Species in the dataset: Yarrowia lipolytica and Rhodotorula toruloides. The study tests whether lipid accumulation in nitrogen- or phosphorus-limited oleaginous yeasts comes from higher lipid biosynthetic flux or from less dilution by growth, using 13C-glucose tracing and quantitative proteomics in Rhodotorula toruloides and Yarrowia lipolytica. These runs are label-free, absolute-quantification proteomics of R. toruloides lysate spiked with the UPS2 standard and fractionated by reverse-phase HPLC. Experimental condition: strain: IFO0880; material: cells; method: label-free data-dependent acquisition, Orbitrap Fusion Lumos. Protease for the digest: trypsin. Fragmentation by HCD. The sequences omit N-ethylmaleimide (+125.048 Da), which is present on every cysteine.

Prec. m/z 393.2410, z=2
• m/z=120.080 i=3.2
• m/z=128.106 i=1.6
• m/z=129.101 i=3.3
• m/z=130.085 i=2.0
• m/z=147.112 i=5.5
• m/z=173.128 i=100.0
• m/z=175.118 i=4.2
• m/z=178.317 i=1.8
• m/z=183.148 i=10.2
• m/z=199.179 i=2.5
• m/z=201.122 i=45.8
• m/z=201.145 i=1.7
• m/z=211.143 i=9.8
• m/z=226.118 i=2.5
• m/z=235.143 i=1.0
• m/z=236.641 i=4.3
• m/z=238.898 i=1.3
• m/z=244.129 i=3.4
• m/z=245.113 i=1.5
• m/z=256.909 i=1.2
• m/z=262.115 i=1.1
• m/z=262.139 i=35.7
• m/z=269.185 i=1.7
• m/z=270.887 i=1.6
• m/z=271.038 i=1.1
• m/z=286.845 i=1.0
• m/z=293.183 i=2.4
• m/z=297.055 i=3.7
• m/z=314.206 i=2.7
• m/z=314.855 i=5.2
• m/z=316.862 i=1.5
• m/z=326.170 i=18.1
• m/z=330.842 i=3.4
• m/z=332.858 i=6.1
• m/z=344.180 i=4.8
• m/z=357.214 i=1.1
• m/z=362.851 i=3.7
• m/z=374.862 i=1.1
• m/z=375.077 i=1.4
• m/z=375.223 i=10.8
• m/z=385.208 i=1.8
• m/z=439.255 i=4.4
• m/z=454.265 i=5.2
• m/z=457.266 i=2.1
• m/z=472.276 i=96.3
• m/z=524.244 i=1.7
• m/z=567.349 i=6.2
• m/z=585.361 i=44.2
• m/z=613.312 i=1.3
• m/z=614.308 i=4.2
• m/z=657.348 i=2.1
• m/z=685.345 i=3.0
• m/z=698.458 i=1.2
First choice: SLIPLDK
Confidence: 0.35
Lower-ranked matches: SLLPLDK (prob. 0.30); SLIPIDK (prob. 0.30)
These differ only by I and L, which have the same mass.
Peaks accounted for, assuming the first: 147.112: y1, 262.139: y2, 375.223: y3, 472.276: y4, 236.641: y4^2, 585.361: y5, 293.183: y5^2, 201.122: b2, 314.206: b3, 129.101: y1-H2O, 130.085: y1-NH3, 244.129: y2-H2O, 245.113: y2-NH3, 357.214: y3-H2O, 454.265: y4-H2O, 567.349: y5-H2O, 173.128: a2, 183.148: internal IP-CO, 211.143: internal IP, 326.170: internal PLD, 439.255: internal IPLD